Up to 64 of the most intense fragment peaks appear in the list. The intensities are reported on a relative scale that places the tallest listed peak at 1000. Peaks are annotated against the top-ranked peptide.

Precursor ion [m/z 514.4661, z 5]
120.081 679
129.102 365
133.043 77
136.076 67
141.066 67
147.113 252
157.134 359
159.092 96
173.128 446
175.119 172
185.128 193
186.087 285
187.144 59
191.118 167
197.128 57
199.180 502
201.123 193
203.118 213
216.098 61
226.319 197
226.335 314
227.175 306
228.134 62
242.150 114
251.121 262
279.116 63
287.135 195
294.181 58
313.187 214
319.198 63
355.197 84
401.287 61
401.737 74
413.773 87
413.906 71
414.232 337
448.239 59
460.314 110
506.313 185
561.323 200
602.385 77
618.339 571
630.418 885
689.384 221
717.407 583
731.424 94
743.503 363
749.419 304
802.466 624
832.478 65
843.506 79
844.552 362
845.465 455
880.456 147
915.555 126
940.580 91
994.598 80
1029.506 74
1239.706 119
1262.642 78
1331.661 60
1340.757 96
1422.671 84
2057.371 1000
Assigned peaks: 147.113 = y1 +K, 602.385 = y5, 731.424 = y6 +E, 832.478 = y7 +T, 1262.642 = b11, 1422.671 = b12 +C[Carbamidomethyl], 129.102 = y1-18, 191.118 = a2, 120.081 = imm(F), 133.043 = imm(C(cam)), 159.092 = imm(W)
Sequences that fit:
- AFWDVHRPVPGC[Carbamidomethyl]VNTTEVDIKK - 0.90
Modifications: carbamidomethylation on C12 | Elemental formula: C115H178N32O33S | Theoretical neutral mass: 2567.2955 Da | Precursor mass error: -0.5 ppm | Share of listed intensity explained: 14% | Backbone bonds with an ion: 6 of 21 | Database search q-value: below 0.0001 | Organism: Rattus norvegicus | Stretches of unproven order: A1-G11, V13-T15, V18-K21
Further peaks fit a co-eluting peptide: LLLQLEATK, 2+, precursor 514.82. Ions: 227.175 = b2, 319.198 = y3, 448.239 = y4, 561.323 = y5, 689.384 = y6, 802.466 = y7, 915.555 = y8

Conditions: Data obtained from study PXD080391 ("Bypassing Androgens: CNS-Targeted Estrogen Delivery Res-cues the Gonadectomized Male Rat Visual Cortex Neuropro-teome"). Source species: Rattus norvegicus. Recorded for this sample: strain: Brown Norway; material: visual cortex. Proteins were subjected to digestion with trypsin. Data were collected on Orbitrap Exploris 480.